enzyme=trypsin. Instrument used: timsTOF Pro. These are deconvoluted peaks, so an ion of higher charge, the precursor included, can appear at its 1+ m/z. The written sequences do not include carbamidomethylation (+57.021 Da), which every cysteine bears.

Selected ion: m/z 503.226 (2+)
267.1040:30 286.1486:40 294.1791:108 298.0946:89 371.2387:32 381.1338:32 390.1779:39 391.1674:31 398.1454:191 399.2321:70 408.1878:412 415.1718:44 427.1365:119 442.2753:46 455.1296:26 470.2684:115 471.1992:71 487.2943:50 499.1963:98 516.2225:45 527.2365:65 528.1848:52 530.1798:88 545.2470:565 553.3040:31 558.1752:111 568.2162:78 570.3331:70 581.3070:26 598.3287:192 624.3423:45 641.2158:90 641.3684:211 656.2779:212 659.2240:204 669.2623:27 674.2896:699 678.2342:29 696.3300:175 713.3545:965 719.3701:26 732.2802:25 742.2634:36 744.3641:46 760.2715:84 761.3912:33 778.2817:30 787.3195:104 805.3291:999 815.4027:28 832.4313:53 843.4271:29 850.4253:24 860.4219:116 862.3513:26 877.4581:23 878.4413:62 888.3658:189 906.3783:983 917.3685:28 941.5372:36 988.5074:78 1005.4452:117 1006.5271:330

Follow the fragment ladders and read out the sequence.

The 2+ precursor ion, m/z 503.226, has neutral mass 1004.437 Da.

y ions: C-terminus first, starting mass water plus a proton (19.018):
y ion 408.1878: +389.1700 = an unassigned stretch
y ion 545.2470: +137.0592 = H
y ion 674.2896: +129.0426 = E
y ion 805.3291: +131.0395 = M
y ion 906.3783: +101.0492 = T
From: last y ion; to: whole peptide (MH+); difference: 99.07 = V

Putting the steps together: VTMEH[gap 389.1700]. This is not a full sequence.

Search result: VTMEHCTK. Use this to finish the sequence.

389.1700: C(cam)TK, 389.173 by calculation
The whole peptide comes to 1004.442 Da, against 1004.437 measured.

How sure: 99%
Fragment matches: 298.0946 = HC internal, 390.1779 = y3-H2O, 398.1454 = MEH internal, 408.1878 = y3, 427.1365 = EHC internal, 499.1963 = TMEH internal, 527.2365 = y4-H2O, 528.1848 = EHCT internal, 545.2470 = y4, 558.1752 = MEHC internal, 656.2779 = y5-H2O, 674.2896 = y5, 787.3195 = y6-H2O, 805.3291 = y6, 888.3658 = y7-H2O, 906.3783 = y7, 1005.4452 = precursor